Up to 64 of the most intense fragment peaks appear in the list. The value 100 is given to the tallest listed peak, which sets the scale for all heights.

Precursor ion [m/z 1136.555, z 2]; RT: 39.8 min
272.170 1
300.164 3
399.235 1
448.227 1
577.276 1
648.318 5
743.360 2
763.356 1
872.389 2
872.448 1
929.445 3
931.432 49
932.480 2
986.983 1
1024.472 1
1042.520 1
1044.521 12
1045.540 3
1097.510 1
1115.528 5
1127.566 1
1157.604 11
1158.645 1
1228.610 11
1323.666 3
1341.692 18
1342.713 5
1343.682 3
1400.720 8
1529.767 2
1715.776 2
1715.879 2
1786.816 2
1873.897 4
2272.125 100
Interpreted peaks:
2272.125,parent+
931.432,y8+
1341.692,b12+
1044.521,y9+
1228.610,b11+
1157.604,y10+
1400.720,y12+
648.318,y5+
1115.528,b10+
1873.897,y17+
1343.682,y11+
1323.666,b12-H2O+
929.445,b9+
1529.767,y13+
1786.816,y16+
986.983,y18++
448.227,y3+
763.356,y6+
399.235,b3+
1097.510,b10-H2O+
1127.566,parent-H2O++
577.276,y4+
Proposed peptides:
1. IWVSAGEEGWLLPADAESWR (very strong, 99%)
Modified residues: none | Share of listed intensity explained: 91% | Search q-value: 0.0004 | Order taken from the database: I1-W2, A5-E7, P13-A14, S18-R20

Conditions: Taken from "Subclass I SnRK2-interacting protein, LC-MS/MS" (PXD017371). The origin of the sample is Arabidopsis thaliana. Sample details: material: seedlings, GFP immunoprecipitate; extract: anti-GFP co-immunoprecipitation. Digest: trypsin. MS instrument: TripleTOF 5600.